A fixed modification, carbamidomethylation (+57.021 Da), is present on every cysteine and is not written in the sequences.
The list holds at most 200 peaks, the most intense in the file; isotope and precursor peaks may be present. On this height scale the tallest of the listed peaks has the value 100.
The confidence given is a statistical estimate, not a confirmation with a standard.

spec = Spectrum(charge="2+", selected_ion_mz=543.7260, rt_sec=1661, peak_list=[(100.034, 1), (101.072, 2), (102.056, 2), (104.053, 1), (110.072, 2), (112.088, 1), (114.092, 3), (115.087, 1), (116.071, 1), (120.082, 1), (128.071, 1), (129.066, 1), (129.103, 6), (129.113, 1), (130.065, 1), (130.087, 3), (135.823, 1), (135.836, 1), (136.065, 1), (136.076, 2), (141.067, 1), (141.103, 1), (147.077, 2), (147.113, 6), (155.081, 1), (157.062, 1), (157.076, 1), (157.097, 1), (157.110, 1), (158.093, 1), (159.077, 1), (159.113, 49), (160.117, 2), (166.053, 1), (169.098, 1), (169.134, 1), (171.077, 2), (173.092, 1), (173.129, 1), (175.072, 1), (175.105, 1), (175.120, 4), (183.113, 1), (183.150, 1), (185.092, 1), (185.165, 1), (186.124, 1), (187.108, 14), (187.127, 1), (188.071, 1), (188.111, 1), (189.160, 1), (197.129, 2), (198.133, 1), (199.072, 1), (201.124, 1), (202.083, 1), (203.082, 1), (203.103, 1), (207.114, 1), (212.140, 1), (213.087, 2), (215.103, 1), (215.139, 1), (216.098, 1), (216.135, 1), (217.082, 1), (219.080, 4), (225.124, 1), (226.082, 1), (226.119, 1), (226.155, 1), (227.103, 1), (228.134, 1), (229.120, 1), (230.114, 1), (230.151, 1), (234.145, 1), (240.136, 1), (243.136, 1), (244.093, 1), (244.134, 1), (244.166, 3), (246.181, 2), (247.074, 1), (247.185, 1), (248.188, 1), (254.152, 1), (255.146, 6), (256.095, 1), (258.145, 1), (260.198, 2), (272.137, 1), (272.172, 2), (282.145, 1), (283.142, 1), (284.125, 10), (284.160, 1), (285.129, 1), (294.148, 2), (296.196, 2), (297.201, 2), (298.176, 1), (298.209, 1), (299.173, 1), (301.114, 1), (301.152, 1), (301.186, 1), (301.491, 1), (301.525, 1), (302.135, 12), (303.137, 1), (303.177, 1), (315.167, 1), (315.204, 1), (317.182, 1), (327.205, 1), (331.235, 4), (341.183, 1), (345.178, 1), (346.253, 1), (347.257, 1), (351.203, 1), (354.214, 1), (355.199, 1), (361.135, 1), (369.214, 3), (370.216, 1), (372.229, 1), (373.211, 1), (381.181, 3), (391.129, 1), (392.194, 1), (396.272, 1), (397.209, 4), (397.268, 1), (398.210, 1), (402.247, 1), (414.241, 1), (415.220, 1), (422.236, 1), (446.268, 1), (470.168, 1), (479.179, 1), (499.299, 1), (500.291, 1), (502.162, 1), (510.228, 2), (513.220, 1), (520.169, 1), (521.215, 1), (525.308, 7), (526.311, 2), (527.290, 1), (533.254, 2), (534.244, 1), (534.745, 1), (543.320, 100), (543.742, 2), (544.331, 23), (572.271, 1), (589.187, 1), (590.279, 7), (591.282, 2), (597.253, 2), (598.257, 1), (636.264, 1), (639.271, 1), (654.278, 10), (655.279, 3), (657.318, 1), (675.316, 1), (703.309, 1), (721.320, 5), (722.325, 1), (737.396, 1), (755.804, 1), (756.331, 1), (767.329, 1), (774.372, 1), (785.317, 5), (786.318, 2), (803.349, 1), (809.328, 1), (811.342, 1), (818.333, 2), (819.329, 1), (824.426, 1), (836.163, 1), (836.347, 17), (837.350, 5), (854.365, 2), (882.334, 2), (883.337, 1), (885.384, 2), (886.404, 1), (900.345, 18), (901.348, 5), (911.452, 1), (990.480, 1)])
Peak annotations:
147.113 y1
294.148 y2
381.181 y3
510.228 y4
597.253 y5
654.278 y6
785.317 y7
900.345 y8
187.108 b2
302.135 b3
129.103 y1-18
130.087 y1-17
230.151 y2-64
317.182 y3-64
533.254 y5-64
590.279 y6-64
636.264 y6-18
721.320 y7-64
836.347 y8-64
882.334 y8-18
169.098 b2-18
284.125 b3-18
159.113 a2
199.072 internal SE-18
215.103 internal VD
217.082 internal SE
219.080 internal DM-28
247.074 internal DM
361.135 internal GSES
391.129 internal DMGS
102.056 imm(E)
104.053 imm(M)
160.117 a2+i
188.111 b2+i
285.129 b3-18+i
303.137 b3+i
591.282 y6-64+i
598.257 y5+i
655.279 y6+i
722.325 y7-64+i
786.318 y7+i
837.350 y8-64+i
883.337 y8-18+i
901.348 y8+i
Putative IDs:
1. SVDMGSESM(+15.99)K: 99%
Mods: oxidation on M9 | Chemical formula: C41H71N11O19S2 | Calculated monoisotopic mass: 1085.4369 Da | Precursor error: +0.5 ppm | Matched intensity: 44% | Measured neutral mass: 1085.437 Da | Specificity: one end was not made by the enzyme

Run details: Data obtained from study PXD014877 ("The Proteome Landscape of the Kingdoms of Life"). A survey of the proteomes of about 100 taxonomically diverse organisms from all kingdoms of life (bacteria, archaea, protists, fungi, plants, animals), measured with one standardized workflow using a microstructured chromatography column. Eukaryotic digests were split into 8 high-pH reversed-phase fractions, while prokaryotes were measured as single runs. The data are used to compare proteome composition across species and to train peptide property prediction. Sample conditions: organism: Gallus gallus; fraction: high-pH fraction 7. The peptides come from proteins digested with trypsin. Acquisition: HCD on Q Exactive.